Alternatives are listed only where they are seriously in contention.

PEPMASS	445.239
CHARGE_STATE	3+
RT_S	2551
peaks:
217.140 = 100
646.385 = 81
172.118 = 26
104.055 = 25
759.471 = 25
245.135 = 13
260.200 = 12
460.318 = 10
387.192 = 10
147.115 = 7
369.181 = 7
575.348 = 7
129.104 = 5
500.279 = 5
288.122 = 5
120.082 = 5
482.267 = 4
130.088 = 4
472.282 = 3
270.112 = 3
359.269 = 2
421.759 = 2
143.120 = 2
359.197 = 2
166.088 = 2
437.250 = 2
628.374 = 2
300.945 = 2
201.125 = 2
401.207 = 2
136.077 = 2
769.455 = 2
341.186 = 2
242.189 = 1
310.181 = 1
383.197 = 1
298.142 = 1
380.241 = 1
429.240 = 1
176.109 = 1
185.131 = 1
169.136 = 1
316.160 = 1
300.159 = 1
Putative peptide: VM[Oxidation]GELHDILYK
Chance of being right: 60%
Other contenders: none of these [40%]
Neutral mass: 1332.695 Da
Fragment annotation:
y1	147.12
y2	310.18
y1-NH3	130.09
imm(M)	104.06
imm(Y)	136.08

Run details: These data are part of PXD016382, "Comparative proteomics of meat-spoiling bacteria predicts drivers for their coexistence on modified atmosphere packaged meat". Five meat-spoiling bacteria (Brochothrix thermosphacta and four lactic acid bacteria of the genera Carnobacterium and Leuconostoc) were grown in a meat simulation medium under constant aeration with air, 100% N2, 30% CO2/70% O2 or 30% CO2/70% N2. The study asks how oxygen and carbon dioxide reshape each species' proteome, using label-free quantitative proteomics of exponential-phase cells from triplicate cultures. Conditions of this sample: material: bacterial cells; medium: meat simulation medium; time: exponential growth phase. Cleaved with trypsin. Fragment spectra were generated by HCD and measured on Q Exactive HF-X.